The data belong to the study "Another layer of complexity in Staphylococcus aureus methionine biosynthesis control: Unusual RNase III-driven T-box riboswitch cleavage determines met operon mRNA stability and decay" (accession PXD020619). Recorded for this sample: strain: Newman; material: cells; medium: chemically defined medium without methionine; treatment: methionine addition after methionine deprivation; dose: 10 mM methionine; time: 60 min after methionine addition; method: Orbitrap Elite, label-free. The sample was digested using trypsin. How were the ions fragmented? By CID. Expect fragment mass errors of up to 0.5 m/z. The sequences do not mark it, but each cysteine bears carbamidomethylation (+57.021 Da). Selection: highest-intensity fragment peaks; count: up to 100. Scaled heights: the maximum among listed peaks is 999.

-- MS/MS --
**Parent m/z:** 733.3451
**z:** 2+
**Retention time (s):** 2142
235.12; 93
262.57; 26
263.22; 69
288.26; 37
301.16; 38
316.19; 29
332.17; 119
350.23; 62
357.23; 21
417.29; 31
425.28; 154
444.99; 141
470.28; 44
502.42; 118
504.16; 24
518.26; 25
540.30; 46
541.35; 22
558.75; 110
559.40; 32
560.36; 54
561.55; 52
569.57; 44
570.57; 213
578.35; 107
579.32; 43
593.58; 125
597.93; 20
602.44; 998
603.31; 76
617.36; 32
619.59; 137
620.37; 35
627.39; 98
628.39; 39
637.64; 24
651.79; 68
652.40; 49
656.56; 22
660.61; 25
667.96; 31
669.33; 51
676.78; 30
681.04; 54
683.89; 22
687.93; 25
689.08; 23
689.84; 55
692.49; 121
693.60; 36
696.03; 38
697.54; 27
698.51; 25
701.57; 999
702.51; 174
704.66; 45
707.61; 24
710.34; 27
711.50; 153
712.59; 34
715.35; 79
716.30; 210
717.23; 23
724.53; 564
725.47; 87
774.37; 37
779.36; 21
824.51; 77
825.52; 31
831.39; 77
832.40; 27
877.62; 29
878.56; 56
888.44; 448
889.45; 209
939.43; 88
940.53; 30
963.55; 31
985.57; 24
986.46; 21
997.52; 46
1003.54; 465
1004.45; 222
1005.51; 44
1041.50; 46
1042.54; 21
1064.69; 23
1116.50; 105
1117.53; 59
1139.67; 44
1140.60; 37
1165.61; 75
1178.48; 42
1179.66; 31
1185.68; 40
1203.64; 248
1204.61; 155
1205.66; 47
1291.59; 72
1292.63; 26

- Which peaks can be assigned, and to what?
  288.26 = y2 +IR | 425.28 = y3 +H | 540.30 = y4 +D | 627.39 = y5 +S | 774.37 = y6 +M[Oxidation] | 831.39 = y7 +G | 888.44 = y8 +G | 444.99 = y8 2+ | 1003.54 = y9 +D | 502.42 = y9 2+ | 1116.50 = y10 +I | 558.75 = y10 2+ | 1203.64 = y11 +S | 602.44 = y11 2+ | 263.22 = b2 +YV | 350.23 = b3 +S | 578.35 = b5 +ID | 692.49 = b7 +GG | 1041.50 = b10 +M[Oxidation]SD | 1178.48 = b11 +H | 1291.59 = b12 +I | 985.57 = y9-H2O | 1185.68 = y11-H2O | 593.58 = y11-H2O 2+ | 332.17 = b3-H2O | 560.36 = b5-H2O | 617.36 = b6-H2O | 235.12 = a2 | 724.53 = p-H2O 2+ | 541.35 = y4 isotope | 579.32 = b5 isotope | 628.39 = y5 isotope | 693.60 = b7 isotope | 832.40 = y7 isotope | 889.45 = y8 isotope | 1004.45 = y9 isotope | 1042.54 = b10 isotope | 1117.53 = y10 isotope | 1179.66 = b11 isotope | 1204.61 = y11 isotope | 1292.63 = b12 isotope

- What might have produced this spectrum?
  - YVSIDGGM[Oxidation]SDHIR	strong, 90%

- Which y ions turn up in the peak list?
  y2, y3, y4, y5, y6, y7, y8, y9, y10 and y11.